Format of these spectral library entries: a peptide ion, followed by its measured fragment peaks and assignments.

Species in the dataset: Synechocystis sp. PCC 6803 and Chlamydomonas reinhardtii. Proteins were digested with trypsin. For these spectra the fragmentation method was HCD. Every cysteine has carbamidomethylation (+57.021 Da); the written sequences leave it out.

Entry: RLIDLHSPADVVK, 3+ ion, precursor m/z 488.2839
<pre>
[124.86,11]
[129.10,21] "y1-H2O"
[130.09,19] "y1-NH3"
[147.11,32] "y1"
[164.84,10]
[179.56,10]
[196.49,12]
[217.97,11]
[226.27,100]
[226.28,41]
[240.52,11]
[252.81,12]
[284.12,11] "int. PAD"
[358.32,11]
[360.73,15]
[374.73,13] "b6 2+"
[431.24,31]
[431.86,11]
[498.30,67] "b4"
[550.79,33] "b10-H2O 2+"
[559.80,39] "b10 2+"
[611.38,30] "b5"
[611.53,11]
[628.37,16] "y6"
[715.40,21] "y7"
[764.43,34]
[767.26,15]
[801.31,12]
[835.48,17] "b7"
</pre>
Assignment confidence: high, 99%

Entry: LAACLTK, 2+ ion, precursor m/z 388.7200
<pre>
[125.46,10]
[157.13,51] "a2"
[157.65,10]
[162.54,9]
[182.72,10]
[185.13,35] "b2"
[226.26,24]
[226.28,72]
[232.08,12] "int. AC"
[233.78,9]
[242.75,9]
[248.16,28] "y2"
[303.11,27] "int. AAC"
[345.80,10]
[345.93,9]
[361.24,15] "y3"
[521.27,21] "y4"
[592.31,72] "y5"
[603.29,10]
[663.35,100] "y6"
[810.09,9]
</pre>
Assignment confidence: high, 99%

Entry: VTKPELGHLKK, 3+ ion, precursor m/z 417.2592
<pre>
[129.10,67] "y1-H2O"
[131.67,10]
[138.11,12] "y2 2+"
[147.11,10] "y1"
[154.04,10]
[173.13,11] "a2"
[226.27,100]
[230.15,10]
[263.68,9]
[264.12,10]
[275.21,17] "y2"
[333.33,11]
[461.28,33] "y8 2+"
[490.30,12]
[525.33,16] "y9 2+"
[570.66,10]
[575.85,12] "y10 2+"
[578.08,13]
[647.35,16] "int. PELGHL"
[775.43,13]
[899.96,11]
[921.55,34] "y8"
</pre>
Assignment confidence: high, 99%

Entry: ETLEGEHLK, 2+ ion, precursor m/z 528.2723
<pre>
[120.08,5]
[129.10,10] "y1-H2O"
[130.09,13] "y1-NH3"
[140.07,23]
[147.11,21] "y1"
[152.47,4]
[158.08,11]
[163.58,5]
[171.08,5]
[185.09,36]
[187.14,20] "int. TL-CO"
[195.08,11]
[203.10,26] "a2"
[213.09,34] "b2-H2O"
[215.14,18] "int. TL"
[226.26,11]
[226.28,71]
[231.10,19] "b2"
[243.13,17] "int. LE"
[251.15,13] "int. HL"
[260.20,13] "y2"
[280.17,23]
[292.16,6] "y5 2+"
[308.16,14]
[324.13,25] "int. GEH"
[326.17,16] "b3-H2O"
[346.09,5]
[347.68,16] "y6-H2O 2+"
[397.26,26] "y3"
[409.22,7]
[413.23,6] "y7 2+"
[416.59,5]
[435.16,7]
[437.21,16] "int. GEHL"
[453.17,12] "int. EGEH"
[510.26,6]
[519.27,19] "parent-H2O 2+"
[526.30,9] "y4"
[538.26,8]
[548.24,5]
[566.26,28]
[583.32,100] "y5"
[598.45,4]
[679.34,10]
[694.35,40] "y6-H2O"
[712.36,90] "y6"
[778.33,7] "b7-H2O"
[825.44,67] "y7"
[926.49,8] "y8"
</pre>
Assignment confidence: high, 99%